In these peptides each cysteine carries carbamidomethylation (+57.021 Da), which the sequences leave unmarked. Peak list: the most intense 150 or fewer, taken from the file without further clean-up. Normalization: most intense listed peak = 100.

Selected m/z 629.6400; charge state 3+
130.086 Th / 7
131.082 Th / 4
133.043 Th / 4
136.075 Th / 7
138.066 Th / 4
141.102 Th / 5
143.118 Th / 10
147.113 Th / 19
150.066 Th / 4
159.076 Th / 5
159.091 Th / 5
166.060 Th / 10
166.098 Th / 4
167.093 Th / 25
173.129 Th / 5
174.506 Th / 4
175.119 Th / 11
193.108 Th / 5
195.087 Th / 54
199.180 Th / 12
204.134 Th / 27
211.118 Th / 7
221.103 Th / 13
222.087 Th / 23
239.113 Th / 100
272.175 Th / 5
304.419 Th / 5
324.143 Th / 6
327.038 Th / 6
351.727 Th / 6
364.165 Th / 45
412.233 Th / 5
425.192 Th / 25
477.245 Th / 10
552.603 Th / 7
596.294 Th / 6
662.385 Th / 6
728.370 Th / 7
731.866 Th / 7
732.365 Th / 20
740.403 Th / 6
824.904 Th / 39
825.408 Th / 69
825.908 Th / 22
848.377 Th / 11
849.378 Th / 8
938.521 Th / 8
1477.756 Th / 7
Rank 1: THWLTRPFPCNICGK
Probability correct: 90%
PTMs: only the fixed ones | Chemical formula: C84H127N25O21S2 | Monoisotopic mass: 1885.9080 Da | Precursor mass error: -5.2 ppm | Explained intensity: 60% | Cleavages seen: 7 of 14 | From protein: Hypermethylated in cancer 2 protein (HIC2, Q96JB3) | Location: 526-540
Peak assignments: 130.086: y1-NH3, 133.043: Imm-C(cam), 147.113: y1, 159.091: Imm-W, 204.134: y2, 211.118: a2, 221.103: b2-H2O, 239.113: b2, 324.143: internal HW, 364.165: y3, 425.192: b3, 477.245: y4, 731.866: y12(2+), 824.904: y13(2+), 825.408: y13(2+) M+1, 825.908: y13(2+) M+2, 848.377: y7, 849.378: y7 M+1

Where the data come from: Biological source: Homo sapiens. The sample: material: cultured cells; fraction: HILIC fraction 12. The proteins had been digested by trypsin. Method used for fragmentation: HCD.